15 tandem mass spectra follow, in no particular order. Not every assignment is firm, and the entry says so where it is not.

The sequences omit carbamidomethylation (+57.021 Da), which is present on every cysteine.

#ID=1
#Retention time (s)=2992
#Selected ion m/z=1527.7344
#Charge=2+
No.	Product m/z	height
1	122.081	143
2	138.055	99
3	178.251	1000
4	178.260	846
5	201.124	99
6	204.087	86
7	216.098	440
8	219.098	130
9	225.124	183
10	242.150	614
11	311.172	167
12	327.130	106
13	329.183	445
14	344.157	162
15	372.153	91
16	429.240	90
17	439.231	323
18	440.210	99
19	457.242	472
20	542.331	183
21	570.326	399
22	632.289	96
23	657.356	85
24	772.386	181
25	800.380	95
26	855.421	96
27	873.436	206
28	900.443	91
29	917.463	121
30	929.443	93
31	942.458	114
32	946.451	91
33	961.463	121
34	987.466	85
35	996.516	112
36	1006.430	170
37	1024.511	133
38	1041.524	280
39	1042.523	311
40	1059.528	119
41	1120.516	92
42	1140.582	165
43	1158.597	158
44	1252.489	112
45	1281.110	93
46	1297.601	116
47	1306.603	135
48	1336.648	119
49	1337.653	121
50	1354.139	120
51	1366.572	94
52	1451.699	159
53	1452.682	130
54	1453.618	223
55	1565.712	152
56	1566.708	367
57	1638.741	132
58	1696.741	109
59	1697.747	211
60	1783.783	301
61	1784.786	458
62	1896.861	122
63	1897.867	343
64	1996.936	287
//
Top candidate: LQSQISDTSVVLSMDNSRSLDMDSIIAE (prob. 99%)
Mods: none
Calculated monoisotopic mass: 3053.4533 Da
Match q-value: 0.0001
Fragment ions: 201.124 = internal IS, 216.098 = internal QS, 219.098 = y2, 225.124 = b2-NH3, 242.150 = b2, 311.172 = b3-H2O, 329.183 = b3, 344.157 = internal QSQ, 439.231 = b4-H2O, 440.210 = b4-NH3, 457.242 = b4, 542.331 = a5, 570.326 = b5, 657.356 = b6, 772.386 = b7, 855.421 = b8-H2O, 873.436 = b8, 942.458 = b9-H2O, 1041.524 = b10-H2O, 1042.523 = b10-H2O M+1, 1059.528 = b10, 1140.582 = b11-H2O, 1158.597 = b11, 1336.648 = y12, 1337.653 = y12 M+1, 1565.712 = y14, 1696.741 = y15, 1697.747 = y15 M+1, 1783.783 = y16, 1784.786 = y16 M+1, 1896.861 = y17

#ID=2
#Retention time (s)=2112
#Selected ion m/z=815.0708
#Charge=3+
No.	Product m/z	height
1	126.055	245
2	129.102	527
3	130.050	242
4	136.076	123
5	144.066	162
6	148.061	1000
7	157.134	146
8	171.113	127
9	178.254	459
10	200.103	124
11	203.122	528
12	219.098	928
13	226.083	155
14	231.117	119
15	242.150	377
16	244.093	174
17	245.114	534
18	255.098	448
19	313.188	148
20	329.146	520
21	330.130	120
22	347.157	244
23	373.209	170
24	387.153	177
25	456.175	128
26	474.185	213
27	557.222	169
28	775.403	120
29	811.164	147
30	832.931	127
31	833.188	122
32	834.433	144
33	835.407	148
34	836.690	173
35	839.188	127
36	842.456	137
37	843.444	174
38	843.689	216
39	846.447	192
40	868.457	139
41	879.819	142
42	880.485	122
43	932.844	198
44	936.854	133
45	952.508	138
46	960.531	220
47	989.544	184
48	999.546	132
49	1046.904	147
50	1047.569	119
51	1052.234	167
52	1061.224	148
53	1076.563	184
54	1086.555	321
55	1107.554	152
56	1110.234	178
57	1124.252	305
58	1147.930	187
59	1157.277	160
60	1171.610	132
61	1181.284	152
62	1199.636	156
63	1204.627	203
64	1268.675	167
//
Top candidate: MVGSM[Oxidation]VGVYNGKTFNQVEIKPE (prob. 90%)
Mods: oxidation on M5
Calculated monoisotopic mass: 2442.1923 Da
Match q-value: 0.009
Fragment ions: 130.050 = y1-H2O, 136.076 = imm(Y), 148.061 = y1, 203.122 = a2, 231.117 = b2, 245.114 = y2, 373.209 = y3, 842.456 = y7, 952.508 = y17-H2O^2, 1086.555 = y9-NH3, 1204.627 = y10

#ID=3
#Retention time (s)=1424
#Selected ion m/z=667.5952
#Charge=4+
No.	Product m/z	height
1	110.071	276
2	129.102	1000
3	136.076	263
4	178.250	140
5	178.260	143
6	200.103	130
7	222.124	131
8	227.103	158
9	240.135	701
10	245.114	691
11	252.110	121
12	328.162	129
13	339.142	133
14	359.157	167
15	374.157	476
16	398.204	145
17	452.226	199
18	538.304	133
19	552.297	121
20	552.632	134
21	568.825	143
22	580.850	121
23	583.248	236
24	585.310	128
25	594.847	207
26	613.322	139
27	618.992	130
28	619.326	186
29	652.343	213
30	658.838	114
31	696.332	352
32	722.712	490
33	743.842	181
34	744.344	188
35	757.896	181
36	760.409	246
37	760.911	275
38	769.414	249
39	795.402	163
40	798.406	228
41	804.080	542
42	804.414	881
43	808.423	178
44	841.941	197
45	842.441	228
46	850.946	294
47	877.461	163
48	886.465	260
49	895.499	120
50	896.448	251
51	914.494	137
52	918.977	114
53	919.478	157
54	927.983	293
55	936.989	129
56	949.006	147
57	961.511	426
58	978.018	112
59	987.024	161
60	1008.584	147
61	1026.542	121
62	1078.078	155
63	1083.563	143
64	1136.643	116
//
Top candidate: EKPGDRGKLARASGNYATVISHNPE (prob. 90%)
Mods: none
Calculated monoisotopic mass: 2666.3525 Da
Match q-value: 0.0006
Fragment ions: 110.071 = imm(H), 136.076 = imm(Y), 227.103 = y2-H2O, 240.135 = b2-H2O, 245.114 = y2, 252.110 = internal HN, 339.142 = internal SHN, 359.157 = y3, 398.204 = y7^2, 452.226 = internal ISHN, 583.248 = y5, 696.332 = y6, 760.409 = b15-H2O^2, 760.911 = b15-H2O^2 M+1, 769.414 = b15^2, 795.402 = y7, 804.080 = y23^3, 804.414 = y23^3 M+1, 808.423 = b23^3, 841.941 = b16-H2O^2, 842.441 = b16-NH3^2, 850.946 = b16^2, 877.461 = b17-H2O^2, 886.465 = b17^2, 896.448 = y8, 927.983 = b18-H2O^2, 936.989 = b18^2, 978.018 = b19-NH3^2, 1078.078 = b21-NH3^2

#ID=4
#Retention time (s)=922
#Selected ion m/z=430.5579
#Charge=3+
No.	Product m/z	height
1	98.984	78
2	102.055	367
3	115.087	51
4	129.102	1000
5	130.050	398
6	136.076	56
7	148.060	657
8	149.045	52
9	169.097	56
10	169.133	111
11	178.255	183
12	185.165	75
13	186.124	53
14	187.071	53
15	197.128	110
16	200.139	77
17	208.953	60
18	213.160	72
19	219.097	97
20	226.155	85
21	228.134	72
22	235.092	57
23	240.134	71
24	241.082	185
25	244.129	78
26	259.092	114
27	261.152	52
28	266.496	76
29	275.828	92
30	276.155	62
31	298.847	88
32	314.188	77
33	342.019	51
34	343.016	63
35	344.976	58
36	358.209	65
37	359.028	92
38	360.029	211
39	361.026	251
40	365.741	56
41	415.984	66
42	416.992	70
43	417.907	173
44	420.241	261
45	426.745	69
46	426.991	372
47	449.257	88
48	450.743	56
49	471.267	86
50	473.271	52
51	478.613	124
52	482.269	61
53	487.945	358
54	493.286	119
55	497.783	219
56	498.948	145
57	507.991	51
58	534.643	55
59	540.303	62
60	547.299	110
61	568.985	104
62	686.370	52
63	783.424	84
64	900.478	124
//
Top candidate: KQTKVEGELEE (prob. 90%)
Mods: none
Calculated monoisotopic mass: 1288.6511 Da
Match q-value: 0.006
Fragment ions: 102.055 = imm(E), 130.050 = y1-H2O, 148.060 = y1, 240.134 = b2-NH3, 259.092 = y2-H2O, 358.209 = b3, 450.743 = b8^2, 900.478 = b8

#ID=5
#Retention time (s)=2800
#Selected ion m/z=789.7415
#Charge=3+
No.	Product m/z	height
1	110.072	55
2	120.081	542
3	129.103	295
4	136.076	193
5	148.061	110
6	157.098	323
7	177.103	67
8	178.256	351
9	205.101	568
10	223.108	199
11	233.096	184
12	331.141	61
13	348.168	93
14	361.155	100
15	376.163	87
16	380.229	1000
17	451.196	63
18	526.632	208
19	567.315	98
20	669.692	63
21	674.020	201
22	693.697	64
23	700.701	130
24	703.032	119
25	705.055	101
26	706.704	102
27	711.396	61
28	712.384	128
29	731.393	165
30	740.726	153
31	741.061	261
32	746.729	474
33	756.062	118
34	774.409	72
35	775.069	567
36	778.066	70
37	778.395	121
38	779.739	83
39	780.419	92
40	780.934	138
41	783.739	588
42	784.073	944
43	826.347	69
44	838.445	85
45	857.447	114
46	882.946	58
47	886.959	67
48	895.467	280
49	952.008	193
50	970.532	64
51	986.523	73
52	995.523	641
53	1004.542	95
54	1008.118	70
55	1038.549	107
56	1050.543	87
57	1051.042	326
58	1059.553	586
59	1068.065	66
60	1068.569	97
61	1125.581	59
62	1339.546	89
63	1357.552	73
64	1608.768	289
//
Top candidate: TMQSLNDRLASYLDRVRSLE (prob. 90%)
Mods: none
Calculated monoisotopic mass: 2366.2012 Da
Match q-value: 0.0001
Fragment ions: 136.076 = imm(Y), 148.061 = y1, 205.101 = a2, 233.096 = b2, 361.155 = b3, 380.229 = y6^2, 669.692 = y17^3, 711.396 = y12^2, 712.384 = y18^3, 756.062 = y19^3, 780.934 = y13-NH3^2, 783.739 = prec-H2O^3, 784.073 = prec-NH3^3, 838.445 = y14-NH3^2, 857.447 = y7-NH3, 882.946 = b15^2, 895.467 = y15-NH3^2, 952.008 = y16-NH3^2, 970.532 = y8-NH3, 995.523 = y17-NH3^2, 1059.553 = y18-NH3^2, 1068.065 = y18^2, 1068.569 = y18^2 M+1, 1608.768 = b14

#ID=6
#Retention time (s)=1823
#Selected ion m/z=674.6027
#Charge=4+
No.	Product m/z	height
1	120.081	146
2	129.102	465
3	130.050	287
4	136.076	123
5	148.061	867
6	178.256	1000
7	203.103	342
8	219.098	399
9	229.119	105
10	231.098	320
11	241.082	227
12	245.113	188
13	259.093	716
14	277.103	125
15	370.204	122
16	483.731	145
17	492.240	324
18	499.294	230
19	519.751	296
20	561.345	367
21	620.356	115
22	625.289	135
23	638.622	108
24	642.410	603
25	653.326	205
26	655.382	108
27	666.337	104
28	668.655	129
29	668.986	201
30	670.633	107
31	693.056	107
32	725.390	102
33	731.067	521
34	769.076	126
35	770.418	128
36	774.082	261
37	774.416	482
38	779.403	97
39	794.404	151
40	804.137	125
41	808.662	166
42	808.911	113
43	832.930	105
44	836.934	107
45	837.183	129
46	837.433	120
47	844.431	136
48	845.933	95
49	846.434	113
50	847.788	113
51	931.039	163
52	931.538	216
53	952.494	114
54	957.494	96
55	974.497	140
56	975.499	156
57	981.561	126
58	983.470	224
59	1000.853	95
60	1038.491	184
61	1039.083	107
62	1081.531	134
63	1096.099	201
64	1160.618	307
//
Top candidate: LVRSQADKVIEPRAPSLTNDEVEE (prob. 90%)
Mods: none
Calculated monoisotopic mass: 2694.3824 Da
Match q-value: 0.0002
Fragment ions: 130.050 = y1-H2O, 148.061 = y1, 259.093 = y2-H2O, 277.103 = y2, 499.294 = b9^2, 620.356 = b11^2, 731.067 = b20^3, 770.418 = b7, 774.082 = b21^3, 774.416 = b21^3 M+1, 931.039 = b17^2, 931.538 = b17^2 M+1, 981.561 = b18^2, 1096.099 = b20^2, 1160.618 = b21^2

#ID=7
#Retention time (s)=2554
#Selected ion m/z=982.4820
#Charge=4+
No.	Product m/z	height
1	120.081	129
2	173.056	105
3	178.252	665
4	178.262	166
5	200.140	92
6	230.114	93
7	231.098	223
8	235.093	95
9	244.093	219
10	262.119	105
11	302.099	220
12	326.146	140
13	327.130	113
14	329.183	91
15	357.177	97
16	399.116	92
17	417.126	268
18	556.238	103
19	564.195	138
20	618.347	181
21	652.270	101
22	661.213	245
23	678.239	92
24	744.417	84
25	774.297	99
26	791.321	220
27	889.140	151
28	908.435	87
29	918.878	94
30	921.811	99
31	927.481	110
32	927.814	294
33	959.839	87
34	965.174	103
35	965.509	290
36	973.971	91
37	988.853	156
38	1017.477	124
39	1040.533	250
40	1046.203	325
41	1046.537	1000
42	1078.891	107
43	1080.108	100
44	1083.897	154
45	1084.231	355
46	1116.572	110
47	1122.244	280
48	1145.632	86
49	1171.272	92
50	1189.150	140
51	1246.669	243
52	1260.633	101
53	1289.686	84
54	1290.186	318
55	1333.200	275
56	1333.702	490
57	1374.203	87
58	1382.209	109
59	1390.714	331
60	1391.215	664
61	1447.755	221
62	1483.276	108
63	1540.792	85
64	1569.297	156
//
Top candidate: DGEDFNLGDALDSSNSMQTIQKTTTRRIVDGKVVSE (prob. 90%)
Mods: none
Calculated monoisotopic mass: 3925.8964 Da
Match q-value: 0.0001
Fragment ions: 120.081 = imm(F), 173.056 = b2, 235.093 = y2, 244.093 = internal GDA, 302.099 = b3, 357.177 = internal LGDA, 399.116 = b4-H2O, 417.126 = b4, 564.195 = b5, 618.347 = y6, 661.213 = b6-NH3, 678.239 = b6, 774.297 = b7-NH3, 791.321 = b7, 889.140 = y24^3, 927.481 = y25^3, 927.814 = y25^3 M+1, 965.174 = y26^3, 965.509 = y26^3 M+1, 988.853 = y27^3, 1046.203 = y29^3, 1046.537 = y29^3 M+1, 1080.108 = y19^2, 1083.897 = y30^3, 1084.231 = y30^3 M+1, 1145.632 = y20^2, 1189.150 = y21^2, 1260.633 = b35^3, 1289.686 = y23^2, 1333.200 = y24^2, 1333.702 = y24^2 M+1, 1382.209 = y25-NH3^2, 1390.714 = y25^2, 1391.215 = y25^2 M+1

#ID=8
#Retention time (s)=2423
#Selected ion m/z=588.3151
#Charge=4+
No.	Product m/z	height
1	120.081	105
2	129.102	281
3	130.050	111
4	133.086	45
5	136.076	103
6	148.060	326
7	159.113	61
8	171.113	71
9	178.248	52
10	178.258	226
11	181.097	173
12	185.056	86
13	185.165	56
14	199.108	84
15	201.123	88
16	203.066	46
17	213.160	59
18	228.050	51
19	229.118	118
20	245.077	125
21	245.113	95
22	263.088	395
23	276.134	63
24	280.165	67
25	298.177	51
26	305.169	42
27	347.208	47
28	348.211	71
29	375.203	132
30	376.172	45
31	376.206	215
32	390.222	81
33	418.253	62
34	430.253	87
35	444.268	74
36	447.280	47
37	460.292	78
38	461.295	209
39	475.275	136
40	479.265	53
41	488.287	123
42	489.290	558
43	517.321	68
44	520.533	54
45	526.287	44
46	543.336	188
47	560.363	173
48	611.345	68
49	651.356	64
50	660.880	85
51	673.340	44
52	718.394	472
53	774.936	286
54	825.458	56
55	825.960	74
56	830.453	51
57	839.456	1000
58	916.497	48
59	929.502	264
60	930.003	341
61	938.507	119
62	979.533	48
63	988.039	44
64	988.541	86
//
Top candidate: TGAGKHVPRAVFVDLEPTVIDE (prob. 99%)
Mods: none
Calculated monoisotopic mass: 2349.2329 Da
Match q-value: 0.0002
Fragment ions: 120.081 = imm(F), 130.050 = y1-H2O, 148.060 = y1, 171.113 = internal AV, 181.097 = internal PT-H2O, 185.165 = internal VI-CO, 199.108 = internal PT, 201.123 = internal TV, 213.160 = internal VI, 229.118 = internal DL, 245.077 = y2-H2O, 263.088 = y2, 280.165 = internal PTV-H2O, 298.177 = internal PTV, 376.172 = y3, 479.265 = b14^3, 526.287 = internal PTVID, 611.345 = b12^2, 651.356 = b7, 660.880 = b13^2, 673.340 = y6, 718.394 = b14^2, 774.936 = b15^2, 830.453 = b16-H2O^2, 839.456 = b16^2, 929.502 = b18-H2O^2, 930.003 = b18-NH3^2, 938.507 = b18^2, 979.533 = b19-NH3^2, 988.039 = b19^2, 988.541 = b19^2 M+1

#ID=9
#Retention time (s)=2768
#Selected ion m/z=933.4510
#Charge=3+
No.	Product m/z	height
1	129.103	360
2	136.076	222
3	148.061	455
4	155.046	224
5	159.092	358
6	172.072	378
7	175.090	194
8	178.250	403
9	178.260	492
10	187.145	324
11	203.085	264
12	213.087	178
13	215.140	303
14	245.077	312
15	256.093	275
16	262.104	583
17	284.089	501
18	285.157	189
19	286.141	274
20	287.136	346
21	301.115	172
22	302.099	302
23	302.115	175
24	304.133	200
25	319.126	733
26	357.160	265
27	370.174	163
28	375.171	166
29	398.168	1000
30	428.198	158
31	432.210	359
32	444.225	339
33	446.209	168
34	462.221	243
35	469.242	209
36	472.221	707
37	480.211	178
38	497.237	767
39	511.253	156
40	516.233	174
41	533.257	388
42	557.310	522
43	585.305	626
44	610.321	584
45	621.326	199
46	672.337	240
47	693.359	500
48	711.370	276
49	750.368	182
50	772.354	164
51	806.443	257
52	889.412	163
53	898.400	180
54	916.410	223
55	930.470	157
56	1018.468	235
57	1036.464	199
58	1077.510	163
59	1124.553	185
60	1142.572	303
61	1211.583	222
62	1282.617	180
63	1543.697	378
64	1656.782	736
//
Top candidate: MATAASSSSLEKSYELPDGQVITIGNE (prob. 90%)
Mods: none
Calculated monoisotopic mass: 2797.3328 Da
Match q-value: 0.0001
Fragment ions: 136.076 = imm(Y), 148.061 = y1, 175.090 = a2, 203.085 = b2, 245.077 = y2-NH3, 262.104 = y2, 285.157 = internal GQV, 301.115 = y3-H2O, 302.099 = y3-NH3, 304.133 = b3, 319.126 = y3, 357.160 = b4-H2O, 375.171 = b4, 398.168 = internal PDGQ, 428.198 = b5-H2O, 432.210 = y4, 446.209 = b5, 497.237 = internal PDGQV, 516.233 = y5-NH3, 533.257 = y5, 610.321 = internal PDGQVI, 772.354 = b15^2, 889.412 = b10-H2O, 1036.464 = b11, 1124.553 = y11-H2O, 1142.572 = y11, 1543.697 = b15, 1656.782 = b16

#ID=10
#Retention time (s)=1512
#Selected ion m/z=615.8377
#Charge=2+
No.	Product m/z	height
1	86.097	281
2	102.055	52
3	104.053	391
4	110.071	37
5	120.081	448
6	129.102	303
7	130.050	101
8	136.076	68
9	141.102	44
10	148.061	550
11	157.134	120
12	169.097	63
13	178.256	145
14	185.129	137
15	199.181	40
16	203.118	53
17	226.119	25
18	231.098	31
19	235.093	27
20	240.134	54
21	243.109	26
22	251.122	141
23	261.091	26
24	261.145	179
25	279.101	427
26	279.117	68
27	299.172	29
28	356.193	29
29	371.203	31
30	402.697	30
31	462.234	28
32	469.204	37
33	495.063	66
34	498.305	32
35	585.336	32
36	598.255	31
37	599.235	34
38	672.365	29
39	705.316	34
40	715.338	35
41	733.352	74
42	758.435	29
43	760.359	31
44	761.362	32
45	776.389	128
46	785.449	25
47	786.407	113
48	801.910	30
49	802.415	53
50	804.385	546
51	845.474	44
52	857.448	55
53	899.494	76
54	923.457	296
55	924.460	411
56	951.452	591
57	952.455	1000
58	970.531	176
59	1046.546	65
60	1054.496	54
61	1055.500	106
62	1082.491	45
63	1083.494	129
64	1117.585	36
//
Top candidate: IANSSGKGALALE (prob. 98%)
Mods: none
Calculated monoisotopic mass: 1229.6616 Da
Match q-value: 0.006
Fragment ions: 86.097 = imm(L/I), 102.055 = imm(E), 130.050 = y1-H2O, 148.061 = y1, 157.134 = a2, 185.129 = b2, 261.145 = y2, 299.172 = b3, 758.435 = y8, 786.407 = b9, 845.474 = y9, 899.494 = b10, 970.531 = b11, 1046.546 = y11, 1117.585 = y12

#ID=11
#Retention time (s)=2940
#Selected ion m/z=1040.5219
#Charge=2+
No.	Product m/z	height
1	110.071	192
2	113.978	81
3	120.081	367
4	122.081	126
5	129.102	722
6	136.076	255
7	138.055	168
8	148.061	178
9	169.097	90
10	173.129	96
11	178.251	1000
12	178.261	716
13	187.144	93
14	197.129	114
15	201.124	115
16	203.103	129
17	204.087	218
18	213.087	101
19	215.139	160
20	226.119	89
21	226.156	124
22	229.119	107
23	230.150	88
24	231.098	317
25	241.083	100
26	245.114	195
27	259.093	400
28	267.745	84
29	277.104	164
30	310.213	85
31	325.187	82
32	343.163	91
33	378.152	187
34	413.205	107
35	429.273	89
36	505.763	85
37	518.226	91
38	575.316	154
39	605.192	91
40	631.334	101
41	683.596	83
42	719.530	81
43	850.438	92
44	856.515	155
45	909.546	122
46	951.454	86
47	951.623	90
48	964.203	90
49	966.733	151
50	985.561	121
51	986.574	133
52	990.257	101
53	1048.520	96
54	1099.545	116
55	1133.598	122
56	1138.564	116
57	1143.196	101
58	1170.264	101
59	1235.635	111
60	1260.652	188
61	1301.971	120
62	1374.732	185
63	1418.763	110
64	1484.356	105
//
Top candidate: LTLTKADLEM[Oxidation]QIESLTEE (prob. 90%)
Mods: oxidation on M10
Calculated monoisotopic mass: 2079.0293 Da
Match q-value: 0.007
Fragment ions: 148.061 = y1, 187.144 = a2, 197.129 = b2-H2O, 215.139 = b2, 259.093 = y2-H2O, 277.104 = y2, 310.213 = b3-H2O, 378.152 = y3, 429.273 = b4, 856.515 = b8, 985.561 = b9, 1260.652 = b11

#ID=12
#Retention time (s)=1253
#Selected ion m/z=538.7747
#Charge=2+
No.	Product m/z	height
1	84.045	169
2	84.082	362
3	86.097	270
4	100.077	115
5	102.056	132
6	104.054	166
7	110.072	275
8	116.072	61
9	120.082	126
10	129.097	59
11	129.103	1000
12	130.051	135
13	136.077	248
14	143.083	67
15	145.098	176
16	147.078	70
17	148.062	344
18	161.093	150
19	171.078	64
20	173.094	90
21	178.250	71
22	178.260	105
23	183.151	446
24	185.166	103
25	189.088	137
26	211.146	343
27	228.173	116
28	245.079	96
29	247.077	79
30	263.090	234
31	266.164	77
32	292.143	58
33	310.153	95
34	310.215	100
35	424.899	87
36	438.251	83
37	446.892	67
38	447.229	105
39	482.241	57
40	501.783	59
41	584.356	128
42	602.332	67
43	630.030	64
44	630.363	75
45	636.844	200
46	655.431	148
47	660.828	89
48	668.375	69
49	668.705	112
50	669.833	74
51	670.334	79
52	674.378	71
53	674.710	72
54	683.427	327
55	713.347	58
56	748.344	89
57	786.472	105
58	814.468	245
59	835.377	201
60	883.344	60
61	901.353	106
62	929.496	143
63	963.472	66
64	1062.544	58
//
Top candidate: LVRSQVMDE (prob. 90%)
Mods: none
Calculated monoisotopic mass: 1075.5332 Da
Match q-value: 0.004
Fragment ions: 84.045 = imm(E-H2O), 86.097 = imm(L/I), 102.056 = imm(E), 104.054 = imm(M), 130.051 = y1-H2O, 148.062 = y1, 185.166 = a2, 245.079 = y2-H2O, 263.090 = y2, 482.241 = y8^2, 584.356 = b5, 655.431 = a6, 683.427 = b6, 786.472 = a7, 814.468 = b7, 929.496 = b8, 963.472 = y8

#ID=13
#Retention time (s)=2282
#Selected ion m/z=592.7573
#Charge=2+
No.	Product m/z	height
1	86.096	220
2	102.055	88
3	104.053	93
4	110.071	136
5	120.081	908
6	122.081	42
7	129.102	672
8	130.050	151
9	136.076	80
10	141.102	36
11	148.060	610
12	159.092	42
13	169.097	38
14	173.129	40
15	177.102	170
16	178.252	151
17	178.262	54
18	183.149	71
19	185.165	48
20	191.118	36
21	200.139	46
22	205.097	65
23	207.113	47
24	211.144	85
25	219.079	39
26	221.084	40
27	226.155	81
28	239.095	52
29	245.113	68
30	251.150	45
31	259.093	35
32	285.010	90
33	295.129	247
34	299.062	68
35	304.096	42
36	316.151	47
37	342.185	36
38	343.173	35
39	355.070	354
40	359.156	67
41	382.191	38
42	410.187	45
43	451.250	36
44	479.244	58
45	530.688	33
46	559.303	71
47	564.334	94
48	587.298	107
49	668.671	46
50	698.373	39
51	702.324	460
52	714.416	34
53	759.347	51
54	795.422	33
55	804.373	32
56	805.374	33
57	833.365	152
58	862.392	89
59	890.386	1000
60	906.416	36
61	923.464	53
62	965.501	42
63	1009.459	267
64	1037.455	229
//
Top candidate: ADRMIDMGFE (prob. 75%); alternatively ADRMLDMGFE (prob. 25%)
These differ only by I and L, which have the same mass.
Fragment ions (first sequence): 86.096 = imm(L/I), 102.055 = imm(E), 104.053 = imm(M), 120.081 = imm(F), 130.050 = y1-H2O, 148.060 = y1, 177.102 = internal GF-CO, 205.097 = internal GF, 295.129 = y2, 304.096 = internal DMG, 343.173 = b3, 559.303 = a5, 587.298 = b5, 702.324 = b6, 805.374 = a7, 833.365 = b7, 862.392 = a8, 890.386 = b8, 1009.459 = a9, 1037.455 = b9

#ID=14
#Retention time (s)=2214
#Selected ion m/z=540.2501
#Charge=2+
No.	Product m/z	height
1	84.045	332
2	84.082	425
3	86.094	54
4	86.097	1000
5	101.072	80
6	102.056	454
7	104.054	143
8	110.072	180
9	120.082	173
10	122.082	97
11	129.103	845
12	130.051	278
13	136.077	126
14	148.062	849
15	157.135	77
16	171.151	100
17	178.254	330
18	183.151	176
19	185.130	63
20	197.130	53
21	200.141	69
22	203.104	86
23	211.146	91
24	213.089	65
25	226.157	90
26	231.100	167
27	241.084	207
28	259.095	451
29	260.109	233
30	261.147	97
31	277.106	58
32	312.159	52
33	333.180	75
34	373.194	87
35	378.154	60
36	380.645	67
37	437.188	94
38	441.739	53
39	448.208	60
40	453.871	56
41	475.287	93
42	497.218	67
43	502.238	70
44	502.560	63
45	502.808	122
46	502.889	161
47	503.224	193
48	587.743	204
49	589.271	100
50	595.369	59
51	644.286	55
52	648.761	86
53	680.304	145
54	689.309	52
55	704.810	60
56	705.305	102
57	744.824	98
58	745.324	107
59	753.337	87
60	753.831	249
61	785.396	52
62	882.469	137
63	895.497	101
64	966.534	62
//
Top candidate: MQIESLTEE (prob. 98%)
Mods: none
Calculated monoisotopic mass: 1078.4852 Da
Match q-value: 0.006
Fragment ions: 84.045 = imm(E-H2O), 86.097 = imm(L/I), 101.072 = imm(Q), 102.056 = imm(E), 104.054 = imm(M), 130.051 = y1-H2O, 148.062 = y1, 259.095 = y2-H2O, 260.109 = b2, 277.106 = y2, 373.194 = b3, 378.154 = y3, 502.238 = b4, 589.271 = b5, 689.309 = y6-H2O, 785.396 = b7-H2O

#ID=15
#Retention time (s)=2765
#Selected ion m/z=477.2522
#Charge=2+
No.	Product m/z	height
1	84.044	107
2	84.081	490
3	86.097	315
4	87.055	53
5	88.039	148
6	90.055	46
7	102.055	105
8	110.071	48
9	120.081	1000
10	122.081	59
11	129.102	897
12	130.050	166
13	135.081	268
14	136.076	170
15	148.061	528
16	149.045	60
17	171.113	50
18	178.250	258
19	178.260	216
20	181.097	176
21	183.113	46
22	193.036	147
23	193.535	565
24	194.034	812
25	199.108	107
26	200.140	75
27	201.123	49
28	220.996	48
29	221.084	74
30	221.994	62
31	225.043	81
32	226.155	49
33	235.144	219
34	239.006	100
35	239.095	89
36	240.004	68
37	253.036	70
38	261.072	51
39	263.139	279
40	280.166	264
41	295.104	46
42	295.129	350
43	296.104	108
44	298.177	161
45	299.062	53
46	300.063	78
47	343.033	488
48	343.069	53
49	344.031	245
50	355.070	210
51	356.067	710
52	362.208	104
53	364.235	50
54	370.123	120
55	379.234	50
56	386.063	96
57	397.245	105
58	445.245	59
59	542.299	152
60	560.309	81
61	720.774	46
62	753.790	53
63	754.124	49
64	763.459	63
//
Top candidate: VYVPTVFE (prob. 85%); alternatively anything else (prob. 15%)
Mods: none
Calculated monoisotopic mass: 952.4906 Da
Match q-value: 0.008
Fragment ions: 84.044 = imm(E-H2O), 102.055 = imm(E), 120.081 = imm(F), 130.050 = y1-H2O, 136.076 = imm(Y), 148.061 = y1, 235.144 = a2, 263.139 = b2, 280.166 = internal VPT-H2O, 295.129 = y2, 298.177 = internal VPT, 362.208 = b3, 397.245 = internal VPTV, 445.245 = internal PTVF, 542.299 = b5-H2O, 560.309 = b5

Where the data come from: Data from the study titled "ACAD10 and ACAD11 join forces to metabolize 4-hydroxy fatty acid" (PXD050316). The sample was taken from Homo sapiens. The sample was digested using Glu-C. Spectra from Orbitrap Fusion Lumos, fragmentation method HCD.